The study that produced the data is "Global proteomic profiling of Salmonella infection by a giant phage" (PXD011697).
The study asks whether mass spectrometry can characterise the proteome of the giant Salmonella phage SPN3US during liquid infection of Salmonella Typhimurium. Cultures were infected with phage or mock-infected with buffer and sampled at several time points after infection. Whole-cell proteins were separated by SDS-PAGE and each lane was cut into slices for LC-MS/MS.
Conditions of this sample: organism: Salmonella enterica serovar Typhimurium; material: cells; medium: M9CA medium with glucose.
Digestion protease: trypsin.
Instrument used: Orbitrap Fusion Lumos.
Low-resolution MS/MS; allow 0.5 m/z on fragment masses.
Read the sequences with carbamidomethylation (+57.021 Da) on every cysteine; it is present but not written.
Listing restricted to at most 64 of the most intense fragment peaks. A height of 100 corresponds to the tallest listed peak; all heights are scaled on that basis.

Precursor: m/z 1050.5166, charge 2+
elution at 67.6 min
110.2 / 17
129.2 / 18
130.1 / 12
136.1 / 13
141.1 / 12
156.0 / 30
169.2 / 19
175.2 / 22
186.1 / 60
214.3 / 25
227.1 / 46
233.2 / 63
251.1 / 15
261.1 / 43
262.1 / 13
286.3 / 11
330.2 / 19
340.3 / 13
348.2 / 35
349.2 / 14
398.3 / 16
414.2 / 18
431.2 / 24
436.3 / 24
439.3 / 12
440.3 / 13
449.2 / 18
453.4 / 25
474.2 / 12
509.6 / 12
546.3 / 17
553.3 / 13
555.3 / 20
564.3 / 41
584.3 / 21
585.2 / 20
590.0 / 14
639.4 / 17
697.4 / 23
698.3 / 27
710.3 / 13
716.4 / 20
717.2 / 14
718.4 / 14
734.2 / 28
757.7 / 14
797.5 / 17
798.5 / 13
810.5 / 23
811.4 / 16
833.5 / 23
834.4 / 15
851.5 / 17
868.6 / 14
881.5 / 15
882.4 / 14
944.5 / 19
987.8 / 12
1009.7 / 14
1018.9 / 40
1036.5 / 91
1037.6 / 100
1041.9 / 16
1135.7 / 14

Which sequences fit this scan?
NVPYSTDSTVPAASAGELIAH - confident

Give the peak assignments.
156.0 = y1 | 227.1 = y2 | 340.3 = y3 | 453.4 = y4 | 639.4 = y6 | 710.3 = y7 | 797.5 = y8 | 868.6 = y9 | 1036.5 = y11 | 1135.7 = y12 | 214.3 = b2 | 474.2 = b4 | 564.3 = y5-H2O | 186.1 = a2 | 110.2 = Imm-H | 136.1 = Imm-Y

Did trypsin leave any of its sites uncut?
No missed sites.

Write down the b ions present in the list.
b2 and b4.